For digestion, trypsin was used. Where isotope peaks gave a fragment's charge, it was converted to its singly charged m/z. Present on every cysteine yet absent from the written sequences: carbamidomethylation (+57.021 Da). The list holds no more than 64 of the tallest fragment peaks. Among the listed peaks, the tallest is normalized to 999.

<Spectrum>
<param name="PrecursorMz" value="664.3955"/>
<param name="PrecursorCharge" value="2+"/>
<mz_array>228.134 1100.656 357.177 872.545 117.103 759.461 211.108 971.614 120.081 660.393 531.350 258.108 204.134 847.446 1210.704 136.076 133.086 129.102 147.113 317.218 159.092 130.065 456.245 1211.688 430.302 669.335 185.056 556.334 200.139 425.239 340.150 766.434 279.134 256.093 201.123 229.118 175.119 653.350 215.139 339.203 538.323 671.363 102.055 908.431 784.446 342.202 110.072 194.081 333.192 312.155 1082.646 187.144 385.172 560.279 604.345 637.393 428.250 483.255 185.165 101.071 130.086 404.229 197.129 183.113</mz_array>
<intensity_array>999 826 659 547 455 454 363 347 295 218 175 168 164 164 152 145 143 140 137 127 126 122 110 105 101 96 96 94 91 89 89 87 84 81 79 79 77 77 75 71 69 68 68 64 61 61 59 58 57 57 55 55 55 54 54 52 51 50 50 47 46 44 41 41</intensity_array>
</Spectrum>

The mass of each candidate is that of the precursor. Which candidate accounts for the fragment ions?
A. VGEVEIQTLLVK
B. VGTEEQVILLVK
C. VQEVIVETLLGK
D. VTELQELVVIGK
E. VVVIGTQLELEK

Candidate C: VQEVIVETLLGK.

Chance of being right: 99%
Peaks accounted for: 101.07 is immonium Q, 102.06 is immonium E, 129.10 is y1-H2O, 130.09 is y1-NH3, 147.11 is y1, 187.14 is int. TL-CO, 197.13 is int. TL-H2O, 200.14 is a2, 201.12 is int. EV-CO, 204.13 is y2, 211.11 is b2-NH3, 215.14 is int. TL, 228.13 is b2, 229.12 is int. EV, 258.11 is int. QE, 317.22 is y3, 340.15 is b3-NH3, 342.20 is int. EVI, 357.18 is b3, 428.25 is a4, 430.30 is y4, 456.25 is b4, 531.35 is y5, 660.39 is y6, 759.46 is y7, 872.55 is y8, 971.61 is y9, 1082.65 is y10-H2O, 1100.66 is y10, 1210.70 is y11-H2O, 1211.69 is y11-NH3